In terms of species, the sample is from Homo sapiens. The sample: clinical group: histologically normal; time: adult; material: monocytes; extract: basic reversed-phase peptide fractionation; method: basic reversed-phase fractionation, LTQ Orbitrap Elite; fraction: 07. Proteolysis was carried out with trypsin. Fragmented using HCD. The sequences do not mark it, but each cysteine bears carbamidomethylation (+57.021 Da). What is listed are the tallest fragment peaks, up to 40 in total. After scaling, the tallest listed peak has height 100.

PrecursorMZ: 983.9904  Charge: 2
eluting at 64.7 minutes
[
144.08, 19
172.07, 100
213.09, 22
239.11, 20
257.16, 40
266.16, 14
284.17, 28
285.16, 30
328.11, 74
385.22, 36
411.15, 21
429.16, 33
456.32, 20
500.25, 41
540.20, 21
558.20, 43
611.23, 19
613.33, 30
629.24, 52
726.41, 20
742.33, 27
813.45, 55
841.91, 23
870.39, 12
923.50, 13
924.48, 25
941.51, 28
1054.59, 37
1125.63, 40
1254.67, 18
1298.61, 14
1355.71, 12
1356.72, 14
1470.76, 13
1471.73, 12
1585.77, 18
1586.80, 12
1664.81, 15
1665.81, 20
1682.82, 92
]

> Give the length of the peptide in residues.
Residues: 18.

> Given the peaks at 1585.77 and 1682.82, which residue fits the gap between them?
The interval measures 97.05 and matches proline (P), residue mass 97.05.

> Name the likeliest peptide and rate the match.
[Carbamyl]-GALPDDTEALQSLIDTHK
P(correct): 99%

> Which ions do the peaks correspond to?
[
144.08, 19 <a2>
172.07, 100 <b2>
213.09, 22 <internal-PD>
239.11, 20 <internal-TH>
257.16, 40 <a3>
266.16, 14 <y2-H2O>
284.17, 28 <y2>
285.16, 30 <b3>
328.11, 74 <internal-PDD>
385.22, 36 <y3>
411.15, 21 <?>
429.16, 33 <internal-PDDT>
456.32, 20 <?>
500.25, 41 <y4>
540.20, 21 <?>
558.20, 43 <internal-PDDTE>
611.23, 19 <?>
613.33, 30 <y5>
629.24, 52 <internal-PDDTEA>
726.41, 20 <y6>
742.33, 27 <?>
813.45, 55 <y7>
841.91, 23 <y15(2+)>
870.39, 12 <?>
923.50, 13 <y8-H2O>
924.48, 25 <y8-NH3>
941.51, 28 <y8>
1054.59, 37 <y9>
1125.63, 40 <y10>
1254.67, 18 <y11>
1298.61, 14 <?>
1355.71, 12 <y12>
1356.72, 14 <y12 iso1>
1470.76, 13 <?>
1471.73, 12 <?>
1585.77, 18 <y14>
1586.80, 12 <?>
1664.81, 15 <y15-H2O>
1665.81, 20 <b16-H2O>
1682.82, 92 <y15>
]

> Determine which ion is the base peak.
Peak m/z 172.07 -> b2: the first 2 residues (GA), charge 1+.

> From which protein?
Microtubule-actin cross-linking factor 1, isoforms 6/7 (MACF1, O94854), residues 2923 to 2940.

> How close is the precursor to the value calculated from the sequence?
By calculation the m/z is 983.9895, which means an error of +1.0 ppm.